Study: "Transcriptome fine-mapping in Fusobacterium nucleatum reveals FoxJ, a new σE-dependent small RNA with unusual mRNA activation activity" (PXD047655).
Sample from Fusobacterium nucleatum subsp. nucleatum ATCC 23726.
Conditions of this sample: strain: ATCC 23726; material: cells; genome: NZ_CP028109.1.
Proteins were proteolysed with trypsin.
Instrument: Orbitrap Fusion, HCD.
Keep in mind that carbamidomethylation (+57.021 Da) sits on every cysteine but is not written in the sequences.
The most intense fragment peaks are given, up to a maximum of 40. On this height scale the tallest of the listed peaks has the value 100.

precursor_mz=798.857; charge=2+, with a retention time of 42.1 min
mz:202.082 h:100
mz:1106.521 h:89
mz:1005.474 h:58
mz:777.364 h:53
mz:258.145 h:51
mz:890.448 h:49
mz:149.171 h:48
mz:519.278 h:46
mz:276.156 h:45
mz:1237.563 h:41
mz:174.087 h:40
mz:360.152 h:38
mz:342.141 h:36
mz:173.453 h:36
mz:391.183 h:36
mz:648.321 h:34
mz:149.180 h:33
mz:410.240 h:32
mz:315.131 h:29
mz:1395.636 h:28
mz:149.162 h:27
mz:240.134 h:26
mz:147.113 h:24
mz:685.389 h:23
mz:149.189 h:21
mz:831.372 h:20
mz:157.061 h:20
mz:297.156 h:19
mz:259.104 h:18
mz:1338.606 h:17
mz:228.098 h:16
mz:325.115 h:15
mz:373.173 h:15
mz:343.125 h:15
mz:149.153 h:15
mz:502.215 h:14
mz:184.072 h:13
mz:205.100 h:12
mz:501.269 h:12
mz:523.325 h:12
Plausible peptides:
1. NSGTMTDIEEKDEK	near certain, 99%
Monoisotopic mass: 1595.6985 Da | Intensity explained: 68% | Neutral mass: 1595.699 Da
Annotated peaks: 147.113 = y1 | 276.156 = y2 | 391.183 = y3 | 519.278 = y4 | 648.321 = y5 | 777.364 = y6 | 890.448 = y7 | 1005.474 = y8 | 1106.521 = y9 | 1237.563 = y10 | 1338.606 = y11 | 1395.636 = y12 | 202.082 = b2 | 259.104 = b3 | 360.152 = b4 | 258.145 = y2-H2O | 373.173 = y3-H2O | 501.269 = y4-H2O | 184.072 = b2-H2O | 342.141 = b4-H2O | 343.125 = b4-NH3 | 174.087 = a2 | 502.215 = internal EEKD